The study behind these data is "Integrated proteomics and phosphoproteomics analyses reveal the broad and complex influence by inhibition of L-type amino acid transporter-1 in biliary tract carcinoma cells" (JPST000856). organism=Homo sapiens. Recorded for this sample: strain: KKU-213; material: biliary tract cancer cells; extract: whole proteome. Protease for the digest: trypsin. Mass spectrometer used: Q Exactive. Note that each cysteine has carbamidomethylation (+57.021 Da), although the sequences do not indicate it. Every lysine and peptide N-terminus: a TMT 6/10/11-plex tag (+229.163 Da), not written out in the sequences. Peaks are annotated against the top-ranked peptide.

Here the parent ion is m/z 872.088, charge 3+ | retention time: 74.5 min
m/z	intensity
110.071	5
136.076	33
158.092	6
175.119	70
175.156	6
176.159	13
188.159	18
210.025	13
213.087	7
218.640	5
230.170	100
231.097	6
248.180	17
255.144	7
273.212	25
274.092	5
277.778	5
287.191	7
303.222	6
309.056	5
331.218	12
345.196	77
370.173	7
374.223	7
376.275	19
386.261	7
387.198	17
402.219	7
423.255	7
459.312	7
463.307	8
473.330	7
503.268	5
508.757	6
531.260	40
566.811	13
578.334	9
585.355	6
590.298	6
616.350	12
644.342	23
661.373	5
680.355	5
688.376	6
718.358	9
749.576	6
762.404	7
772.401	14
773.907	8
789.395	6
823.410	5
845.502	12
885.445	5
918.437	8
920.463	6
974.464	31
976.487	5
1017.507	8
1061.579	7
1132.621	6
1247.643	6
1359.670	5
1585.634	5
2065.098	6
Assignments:
* 175.119 = y1
* 387.198 = y3
* 845.502 = y5
* 423.255 = y5^2
* 1061.579 = y7
* 1132.621 = y8
* 566.811 = y8^2
* 1247.643 = y9
* 345.196 = b1
* 402.219 = b2
* 531.260 = b3
* 644.342 = b4
* 772.401 = b5
* 974.464 = b7
* 158.092 = y1-NH3
* 370.173 = y3-NH3
* 374.223 = a2
* 503.268 = a3
* 616.350 = a4
* 213.087 = internal PD
* 231.097 = internal TE
* 459.312 = internal TK
* 136.076 = immonium Y
* 230.170 = whole tag
Best match: N[+0.9840]GELQSDYTEDATDTKPDR - 0.99
PTMs: deamidation on N1; Formula: C103[13C]8H174N26[15N]2O44; Calculated monoisotopic mass: 2613.2448 Da; Share of listed intensity explained: 62%; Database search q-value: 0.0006; Protein: Roquin-2 (RC3H2, Q9HBD1); Observed mass: 2613.242 Da; Order not shown by the fragments: S6-D7, Y8-E10, T13-D14, T15-K16, P17-D18